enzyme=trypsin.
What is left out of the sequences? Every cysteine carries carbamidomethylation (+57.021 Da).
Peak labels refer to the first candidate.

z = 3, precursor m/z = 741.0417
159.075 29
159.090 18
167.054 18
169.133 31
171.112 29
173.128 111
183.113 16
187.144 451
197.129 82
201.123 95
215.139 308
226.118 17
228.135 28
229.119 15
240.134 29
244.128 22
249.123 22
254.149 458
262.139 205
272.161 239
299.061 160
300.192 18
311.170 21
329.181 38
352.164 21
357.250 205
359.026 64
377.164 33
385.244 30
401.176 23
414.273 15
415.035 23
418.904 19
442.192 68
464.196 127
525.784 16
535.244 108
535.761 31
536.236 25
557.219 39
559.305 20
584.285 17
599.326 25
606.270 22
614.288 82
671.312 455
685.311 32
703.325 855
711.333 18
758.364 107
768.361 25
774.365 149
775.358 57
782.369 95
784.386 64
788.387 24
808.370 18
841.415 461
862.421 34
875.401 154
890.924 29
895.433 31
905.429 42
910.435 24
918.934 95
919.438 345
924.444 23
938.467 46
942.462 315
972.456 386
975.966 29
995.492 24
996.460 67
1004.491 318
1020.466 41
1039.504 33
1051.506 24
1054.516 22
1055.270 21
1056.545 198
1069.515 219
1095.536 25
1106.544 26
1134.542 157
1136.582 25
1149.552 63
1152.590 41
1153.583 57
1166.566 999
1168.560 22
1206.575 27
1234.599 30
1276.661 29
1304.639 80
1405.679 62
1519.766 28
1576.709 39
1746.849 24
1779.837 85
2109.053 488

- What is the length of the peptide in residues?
  Length: 23 residues.

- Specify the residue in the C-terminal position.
  Lysine (K).

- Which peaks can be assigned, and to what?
  y2 +DK = 262.139, y3 +D = 377.164, y4 +S = 464.196, y5 +A = 535.244, y6 +A = 606.270, y7 +P = 703.325, y7++ = 352.164, y8 +A = 774.365, y9 +T = 875.401, y10 +P = 972.456, y11 +P = 1069.515, y12 +P = 1166.566, y18 = 1779.837, y19++ +G = 918.934, y22++ +TGL = 1054.516, b2 +IT = 215.139, b3 +G = 272.161, b4 +L = 385.244, b12 = 1152.590, y2-H2O = 244.128, y7-H2O = 685.311, y11-H2O = 1051.506, y12-NH3 = 1149.552, y15-NH3++ = 775.358, y19-NH3++ = 910.435, y21-NH3++ = 995.492, b2-H2O = 197.129, b3-H2O = 254.149, a2 = 187.144, a4 = 357.250, TG internal = 159.075, GL internal = 171.112, VE-CO internal = 201.123, GLG internal = 228.135, VE internal = 229.119, APA internal = 240.134, APAA internal = 311.170, TGLG internal = 329.181, ERD internal = 401.176, PAASD internal = 442.192, PAASDD internal = 557.219, b12 iso1 = 1153.583

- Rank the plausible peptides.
  ITGLGGGVERDPPPTAPAASDDK (99%)